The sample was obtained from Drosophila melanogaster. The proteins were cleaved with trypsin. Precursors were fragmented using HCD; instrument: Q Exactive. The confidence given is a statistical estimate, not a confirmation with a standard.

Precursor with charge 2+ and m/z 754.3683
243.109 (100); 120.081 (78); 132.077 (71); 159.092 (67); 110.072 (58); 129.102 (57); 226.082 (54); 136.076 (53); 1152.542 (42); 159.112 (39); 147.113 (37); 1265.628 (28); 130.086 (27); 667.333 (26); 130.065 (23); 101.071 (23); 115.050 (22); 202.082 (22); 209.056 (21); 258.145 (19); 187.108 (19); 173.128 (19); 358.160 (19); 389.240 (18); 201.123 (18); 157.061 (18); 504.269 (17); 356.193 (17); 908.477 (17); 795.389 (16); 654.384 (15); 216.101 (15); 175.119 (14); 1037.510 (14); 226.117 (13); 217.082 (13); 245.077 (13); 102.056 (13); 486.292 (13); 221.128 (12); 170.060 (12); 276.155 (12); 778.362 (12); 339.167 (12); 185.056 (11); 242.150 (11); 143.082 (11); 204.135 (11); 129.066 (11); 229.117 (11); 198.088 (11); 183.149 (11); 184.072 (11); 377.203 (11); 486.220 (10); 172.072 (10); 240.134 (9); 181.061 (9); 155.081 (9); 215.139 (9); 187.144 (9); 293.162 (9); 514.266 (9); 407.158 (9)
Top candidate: NQIDELQYDLEK
Confidence in the match: secure
Other contenders: none
Modifications: none | Formula: C65H102N16O25 | Calculated mass: 1506.7202 Da | Mass error: +1.2 ppm | Cleavages seen: 10 of 11 | From protein: E3 ubiquitin-protein ligase Bre1 (Bre1, Q9VRP9) | Position in protein: 274-285 | Organism: Drosophila melanogaster | Precursor neutral mass: 1506.722 Da | Residues the ladder does not order: N1-Q2
Peak annotations:
  101.071 immonium Q
  102.056 immonium E
  129.102 y1-H2O
  130.086 y1-NH3
  136.076 immonium Y
  147.113 y1
  226.082 b2-NH3
  243.109 b2
  258.145 y2-H2O
  276.155 y2
  339.167 b3-NH3
  356.193 b3
  358.160 int. IDE
  389.240 y3
  407.158 int. QYD
  486.220 int. QIDE
  504.269 y4
  667.333 y5
  778.362 y6-NH3
  795.389 y6
  908.477 y7
  1037.510 y8
  1152.542 y9
  1265.628 y10